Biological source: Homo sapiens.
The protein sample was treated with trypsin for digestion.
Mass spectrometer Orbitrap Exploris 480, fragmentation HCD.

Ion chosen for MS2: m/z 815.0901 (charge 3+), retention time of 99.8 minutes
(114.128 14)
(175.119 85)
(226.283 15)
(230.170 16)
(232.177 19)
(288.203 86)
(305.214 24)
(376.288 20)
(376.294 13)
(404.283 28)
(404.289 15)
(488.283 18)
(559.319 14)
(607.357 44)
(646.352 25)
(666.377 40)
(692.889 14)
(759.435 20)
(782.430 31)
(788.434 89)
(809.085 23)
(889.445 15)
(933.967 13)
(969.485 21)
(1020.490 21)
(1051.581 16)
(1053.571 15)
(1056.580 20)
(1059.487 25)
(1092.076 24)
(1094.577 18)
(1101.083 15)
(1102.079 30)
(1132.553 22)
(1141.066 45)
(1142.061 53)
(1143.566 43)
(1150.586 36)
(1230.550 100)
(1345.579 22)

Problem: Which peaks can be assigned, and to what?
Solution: 175.119 = y1, 288.203 = y2, 488.283 = y4, 559.319 = y5, 646.352 = y6, 759.435 = y7, 1059.487 = y9, 1230.550 = y11, 1345.579 = y12, 889.445 = y13^2, 1020.490 = y15^2, 404.283 = b1, 666.377 = b3, 607.357 = b5^2, 692.889 = b7^2, 933.967 = b11-H2O^2, 969.485 = b12-H2O^2, 376.288 = a1, 782.430 = precursor-H3PO4^3, 809.085 = precursor-H2O^3, 305.214 = tag ion

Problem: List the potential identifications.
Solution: (tmtpro)-VFDK(tmtpro)DGNGY(ph)ISAAELR, probability 0.99

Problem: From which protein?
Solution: Calmodulin-1 (CALM1, P0DP23), residues 92 to 107.